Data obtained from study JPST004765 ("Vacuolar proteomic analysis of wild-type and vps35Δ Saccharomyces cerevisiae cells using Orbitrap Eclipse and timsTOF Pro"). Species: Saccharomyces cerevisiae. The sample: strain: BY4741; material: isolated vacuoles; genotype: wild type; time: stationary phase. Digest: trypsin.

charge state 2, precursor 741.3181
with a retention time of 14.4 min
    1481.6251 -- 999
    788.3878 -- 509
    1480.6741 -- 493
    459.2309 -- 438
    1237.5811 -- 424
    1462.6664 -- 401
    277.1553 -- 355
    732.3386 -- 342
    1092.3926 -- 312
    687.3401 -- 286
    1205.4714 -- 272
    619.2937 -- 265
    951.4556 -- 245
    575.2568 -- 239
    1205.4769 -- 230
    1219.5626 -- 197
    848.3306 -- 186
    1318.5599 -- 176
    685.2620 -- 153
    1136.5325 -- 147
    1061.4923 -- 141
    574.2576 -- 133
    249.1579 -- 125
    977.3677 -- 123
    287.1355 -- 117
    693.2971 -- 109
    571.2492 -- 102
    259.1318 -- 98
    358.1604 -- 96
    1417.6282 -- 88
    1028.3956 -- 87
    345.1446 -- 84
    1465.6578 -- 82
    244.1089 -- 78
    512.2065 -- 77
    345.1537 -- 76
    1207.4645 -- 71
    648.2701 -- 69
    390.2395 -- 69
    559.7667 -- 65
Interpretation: YLIDEYM(ox)M(ox)ESR
Assignment confidence: high
Modified residues: oxidation on M7 and oxidation on M8
Mass error: +0.2 ppm
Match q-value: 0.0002
Taxon: Saccharomyces cerevisiae
Order taken from the database: M7-R11
Assignments: 685.26 y5, 848.33 y6, 977.37 y7, 1092.39 y8, 1205.48 y9, 1318.56 y10, 277.16 b2, 390.24 b3, 1028.40 y8-CH4SO, 249.16 a2, 1481.63 parent, 358.16 internal IDE